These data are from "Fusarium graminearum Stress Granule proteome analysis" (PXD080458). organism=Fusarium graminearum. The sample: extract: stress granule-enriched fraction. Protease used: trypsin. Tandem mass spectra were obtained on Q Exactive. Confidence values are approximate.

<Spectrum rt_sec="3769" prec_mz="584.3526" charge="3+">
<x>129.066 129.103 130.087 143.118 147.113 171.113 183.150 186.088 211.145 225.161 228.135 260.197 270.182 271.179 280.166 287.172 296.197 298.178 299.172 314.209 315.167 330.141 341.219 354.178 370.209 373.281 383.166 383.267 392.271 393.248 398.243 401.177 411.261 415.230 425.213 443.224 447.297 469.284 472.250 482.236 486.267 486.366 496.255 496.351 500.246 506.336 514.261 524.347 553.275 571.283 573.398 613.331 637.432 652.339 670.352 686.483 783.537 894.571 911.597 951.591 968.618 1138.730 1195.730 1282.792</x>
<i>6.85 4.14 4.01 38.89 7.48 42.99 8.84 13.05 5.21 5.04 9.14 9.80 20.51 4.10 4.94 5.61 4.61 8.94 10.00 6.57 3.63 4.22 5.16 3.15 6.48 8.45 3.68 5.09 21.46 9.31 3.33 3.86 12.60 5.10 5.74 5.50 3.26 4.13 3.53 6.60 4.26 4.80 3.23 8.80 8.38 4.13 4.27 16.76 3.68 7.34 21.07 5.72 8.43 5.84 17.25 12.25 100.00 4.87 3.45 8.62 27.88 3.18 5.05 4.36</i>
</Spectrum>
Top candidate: AVVAGASGGIGQPLSLLLK
Conf.: 99%
Alternatives: -
Modified residues: none | Theoretical neutral mass: 1750.0353 Da | Precursor mass error: +0.4 ppm | Matched intensity: 80% | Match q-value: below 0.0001 | Source protein: Malate dehydrogenase (FUG_LOCUS477641, A0A2H3HF96) | Protein's organism: Gibberella zeae | Order taken from the database: A1-V2, A6-G8
Assigned peaks: int(AG) at 129.07 | y1-H2O at 129.10 | y1-NH3 at 130.09 | a2 at 143.12 | y1 at 147.11 | b2 at 171.11 | int(PL-CO) at 183.15 | int(GQ) at 186.09 | int(PL) at 211.15 | int(VAG) at 228.14 | y2 at 260.20 | b3 at 270.18 | int(PLS-H2O) at 280.17 | int(LSL-H2O) at 296.20 | int(PLS) at 298.18 | int(IGQ) at 299.17 | int(LSL) at 314.21 | int(SGGI) at 315.17 | b4 at 341.22 | y3 at 373.28 | y7-H2O++ at 383.27 | y7++ at 392.27 | b5 at 398.24 | int(PLSL) at 411.26 | y8-H2O++ at 447.30 | y4 at 486.37 | int(PLSLL) at 524.35 | y5 at 573.40 | b8 at 613.33 | int(PLSLLL) at 637.43 | b9-H2O at 652.34 | b9 at 670.35 | y6 at 686.48 | y7 at 783.54 | y8-NH3 at 894.57 | y8 at 911.60 | y9-NH3 at 951.59 | y9 at 968.62 | y11 at 1138.73